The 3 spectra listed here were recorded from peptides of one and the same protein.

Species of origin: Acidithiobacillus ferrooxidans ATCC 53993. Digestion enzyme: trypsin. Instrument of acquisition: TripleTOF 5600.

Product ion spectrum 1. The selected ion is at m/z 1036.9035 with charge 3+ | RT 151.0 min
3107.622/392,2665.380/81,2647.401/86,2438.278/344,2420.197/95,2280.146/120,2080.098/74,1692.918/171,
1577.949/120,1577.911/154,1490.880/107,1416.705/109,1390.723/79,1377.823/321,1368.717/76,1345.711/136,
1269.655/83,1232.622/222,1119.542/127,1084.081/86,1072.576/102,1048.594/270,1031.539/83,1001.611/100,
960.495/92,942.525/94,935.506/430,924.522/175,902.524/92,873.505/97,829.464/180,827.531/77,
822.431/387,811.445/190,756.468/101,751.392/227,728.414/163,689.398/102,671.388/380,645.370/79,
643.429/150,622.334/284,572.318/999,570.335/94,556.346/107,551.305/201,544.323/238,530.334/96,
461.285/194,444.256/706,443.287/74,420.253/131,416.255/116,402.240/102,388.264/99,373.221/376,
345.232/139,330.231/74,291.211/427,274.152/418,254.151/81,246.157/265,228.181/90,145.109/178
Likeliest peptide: (+144.10)-EVAQVGTISANSDDSIGK(+144.10)IIAEAMEK(+144.10) (confidence 99%)
Identified fragments:
mz,ion
572.318,b4
444.256,b3
935.506,y7
291.211,y1
274.152,b1
822.431,y6
671.388,b5
373.221,b2
2438.278,y21
1377.823,y10
622.334,y4
1048.594,y8
246.157,a1
544.323,a4
751.392,y5
551.305,y3
811.445,b7-H2O
829.464,b7
145.109,tag ion
924.522,b8-H2O
1692.918,y13
728.414,b6
1577.911,y12
345.232,a2
420.253,y2
416.255,a3
1416.705,b13
1490.880,y11
689.398,y10(2+)
402.240,y2-H2O
942.525,b8
1084.081,y18(2+)
2647.401,y23-H2O
1031.539,y8-NH3
2665.380,y23
1368.717,y24(2+)
2080.098,y17

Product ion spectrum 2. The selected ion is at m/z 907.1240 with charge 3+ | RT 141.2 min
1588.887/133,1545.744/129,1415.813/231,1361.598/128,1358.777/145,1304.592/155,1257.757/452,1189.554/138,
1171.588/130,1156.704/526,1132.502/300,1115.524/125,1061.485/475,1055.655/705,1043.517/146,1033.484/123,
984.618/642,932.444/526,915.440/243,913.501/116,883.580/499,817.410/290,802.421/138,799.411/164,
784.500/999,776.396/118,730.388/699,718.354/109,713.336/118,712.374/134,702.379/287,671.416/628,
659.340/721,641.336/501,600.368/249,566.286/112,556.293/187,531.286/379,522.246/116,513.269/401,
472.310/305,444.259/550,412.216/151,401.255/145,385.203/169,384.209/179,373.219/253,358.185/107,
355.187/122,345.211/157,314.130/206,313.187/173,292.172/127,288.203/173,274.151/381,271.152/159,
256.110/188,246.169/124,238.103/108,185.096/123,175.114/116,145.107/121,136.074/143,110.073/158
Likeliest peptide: (+144.10)-EVASQASDEAGDGTTTATVLAQAIIR (confidence 99%)
Identified fragments:
mz,ion
784.500,y7
659.340,b5
1055.655,y10
730.388,b6
984.618,y9
671.416,y6
444.259,b3
932.444,b8
1156.704,y11
641.336,b5-H2O
883.580,y8
1061.485,b9
1257.757,y12
513.269,b4-H2O
274.151,b1
531.286,b4
1132.502,b10
817.410,b7
373.219,b2
1415.813,y14
313.187,int(LAQ)
288.203,y2
799.411,b7-H2O
1304.592,b12
1358.777,y13
1189.554,b11
712.374,b6-H2O
1361.598,b13
1033.484,a9

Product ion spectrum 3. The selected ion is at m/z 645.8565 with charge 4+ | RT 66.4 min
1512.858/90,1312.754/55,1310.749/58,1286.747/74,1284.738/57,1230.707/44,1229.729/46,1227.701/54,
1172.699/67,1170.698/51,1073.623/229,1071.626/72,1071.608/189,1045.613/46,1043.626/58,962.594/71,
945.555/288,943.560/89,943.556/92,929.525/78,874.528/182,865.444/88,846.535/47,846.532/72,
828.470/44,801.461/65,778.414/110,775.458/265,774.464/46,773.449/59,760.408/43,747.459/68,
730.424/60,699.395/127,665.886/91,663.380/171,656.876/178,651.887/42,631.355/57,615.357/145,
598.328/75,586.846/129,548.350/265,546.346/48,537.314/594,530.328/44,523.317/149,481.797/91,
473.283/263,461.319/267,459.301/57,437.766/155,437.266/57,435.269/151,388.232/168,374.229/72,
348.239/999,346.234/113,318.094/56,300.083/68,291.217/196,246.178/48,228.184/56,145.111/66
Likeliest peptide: (+144.10)-TQK(+144.10)EVAQVGTISANSDDSIGK(+144.10) (confidence 99%)
Identified fragments:
mz,ion
348.239,y2
537.314,b7(2+)
945.555,b6
461.319,y3
775.458,b4
548.350,y4
473.283,b6(2+)
1073.623,b7
291.217,y1
874.528,b5
656.876,b10-H2O(2+)
663.380,y5
388.232,b4(2+)
437.766,b5(2+)
615.357,b9(2+)
586.846,b8(2+)
778.414,y6
665.886,b10(2+)
1512.858,b12-H2O
865.444,y7
846.532,a5
300.083,int(SDD-H2O)
747.459,a4
1172.699,b8
145.111,tag ion
801.461,b13(2+)
318.094,int(SDD)
1312.754,b10-H2O
1229.729,b9
760.408,y6-H2O

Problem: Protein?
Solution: Chaperonin GroEL (groEL, B5EN19).

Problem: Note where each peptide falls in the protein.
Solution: EVASQASDEAGDGTTTATVLAQAIIR (76-101), TQKEVAQVGTISANSDDSIGK (140-160), EVAQVGTISANSDDSIGKIIAEAMEK (143-168).

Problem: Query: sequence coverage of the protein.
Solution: 55 of the 551 residues, or 10%.